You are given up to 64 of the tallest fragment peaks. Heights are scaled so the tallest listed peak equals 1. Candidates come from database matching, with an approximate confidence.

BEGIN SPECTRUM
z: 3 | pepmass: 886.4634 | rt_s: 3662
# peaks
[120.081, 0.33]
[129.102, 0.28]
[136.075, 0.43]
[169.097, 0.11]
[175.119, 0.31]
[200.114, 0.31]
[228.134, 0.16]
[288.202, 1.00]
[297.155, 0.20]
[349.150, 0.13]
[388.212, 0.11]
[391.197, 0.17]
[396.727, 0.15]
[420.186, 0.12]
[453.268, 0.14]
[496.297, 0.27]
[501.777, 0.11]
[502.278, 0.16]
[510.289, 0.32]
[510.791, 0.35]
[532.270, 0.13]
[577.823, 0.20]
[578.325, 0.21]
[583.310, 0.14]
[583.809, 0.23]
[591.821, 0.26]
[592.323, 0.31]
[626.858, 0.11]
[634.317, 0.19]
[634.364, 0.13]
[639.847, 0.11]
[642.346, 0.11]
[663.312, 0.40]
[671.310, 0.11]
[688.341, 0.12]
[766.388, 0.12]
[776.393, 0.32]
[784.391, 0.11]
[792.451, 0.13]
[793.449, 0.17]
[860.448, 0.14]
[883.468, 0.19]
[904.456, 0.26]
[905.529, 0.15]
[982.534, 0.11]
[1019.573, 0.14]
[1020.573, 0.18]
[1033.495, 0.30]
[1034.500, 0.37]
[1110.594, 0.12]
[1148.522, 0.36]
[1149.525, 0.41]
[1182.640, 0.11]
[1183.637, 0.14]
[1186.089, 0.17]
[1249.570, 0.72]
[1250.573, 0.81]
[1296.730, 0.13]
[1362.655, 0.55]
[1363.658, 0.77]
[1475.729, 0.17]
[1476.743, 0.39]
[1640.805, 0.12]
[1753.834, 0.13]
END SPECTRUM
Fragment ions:
ion	m/z
Imm-Y	136.08
internal PA	169.10
y1+	175.12
b1+	200.11
internal LN	228.13
y2+	288.20
internal PAQ	297.16
b7-NH3++	388.21
internal LNY	391.20
b7++	396.73
b8++	453.27
b4+	496.30
b9-NH3++	501.78
b9++	510.29
b9++ isotope	510.79
y4+	532.27
internal PAPAQL	578.33
b10-NH3++	583.31
b10++	591.82
b10++ isotope	592.32
b11-NH3++	639.85
y5+	663.31
y6+	776.39
b7+	792.45
y7+	904.46
b8+	905.53
b9+	1019.57
y8+	1033.50
y8+ isotope	1034.50
y9+	1148.52
y9+ isotope	1149.53
b10+	1182.64
b10+ isotope	1183.64
y10+	1249.57
y10+ isotope	1250.57
y11+	1362.66
y11+ isotope	1363.66
y12+	1475.73
Rank 1: (carb)-RKPAPAQLNYLLTDEQIMEDLR
How sure: 0.99
Protein match: Sin3 histone deacetylase corepressor complex component SDS3 (SUDS3, Q9H7L9) | Location: 200-221 | Protein's organism: Homo sapiens | Order taken from the database: K2-A4, P5-Q7, E19-D20

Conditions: Organism(s): Homo sapiens. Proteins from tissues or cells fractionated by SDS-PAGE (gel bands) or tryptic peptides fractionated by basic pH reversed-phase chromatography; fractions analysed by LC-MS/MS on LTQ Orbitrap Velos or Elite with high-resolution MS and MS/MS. The sample: clinical group: histologically normal; time: fetal; material: testis; extract: basic reversed-phase peptide fractionation; method: basic reversed-phase fractionation, LTQ Orbitrap Elite; fraction: 09. Proteolysis was carried out with trypsin. The fragments were produced by HCD.